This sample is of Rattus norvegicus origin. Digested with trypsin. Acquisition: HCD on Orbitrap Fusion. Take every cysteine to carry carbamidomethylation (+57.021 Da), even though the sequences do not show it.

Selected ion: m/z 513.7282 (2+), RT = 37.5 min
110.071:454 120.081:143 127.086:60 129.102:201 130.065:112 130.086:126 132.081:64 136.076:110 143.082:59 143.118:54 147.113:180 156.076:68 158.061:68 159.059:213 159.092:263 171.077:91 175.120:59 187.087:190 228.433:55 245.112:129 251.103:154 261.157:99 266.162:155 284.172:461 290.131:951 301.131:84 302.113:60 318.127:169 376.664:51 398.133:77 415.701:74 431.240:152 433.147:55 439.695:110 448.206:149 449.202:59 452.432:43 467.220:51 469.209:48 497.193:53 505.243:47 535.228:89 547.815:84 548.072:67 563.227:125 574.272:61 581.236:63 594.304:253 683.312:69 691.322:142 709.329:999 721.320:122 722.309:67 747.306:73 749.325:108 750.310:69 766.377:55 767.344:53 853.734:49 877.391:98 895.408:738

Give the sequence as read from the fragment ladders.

Since the precursor at m/z 513.7282 has charge 2+, its neutral mass is 1025.442 Da.

The y series goes from the C-terminus, and its starting value is water plus a proton (19.018):
y1 147.113: +128.095 = K
y2 284.172: +137.059 = H
y3 431.240: +147.068 = F
y4 594.304: +163.064 = Y
y5 709.329: +115.025 = D
y6 895.408: +186.079 = W
How far from the last y ion to MH+? 131.04 = M

Matched peptide: MWDYFHK. Calculated mass: 1025.443 Da.

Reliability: firm, 99%
Fragment ions:
  147.113 y1
  284.172 y2
  431.240 y3
  594.304 y4
  709.329 y5
  895.408 y6
  448.206 y6++
  318.127 b2
  129.102 y1-H2O
  130.086 y1-NH3
  266.162 y2-H2O
  691.322 y5-H2O
  877.391 y6-H2O
  439.695 y6-NH3++
  290.131 a2
  302.113 int WD
  563.227 int DYFH
  110.071 imm. H
  120.081 imm. F
  136.076 imm. Y
  159.092 imm. W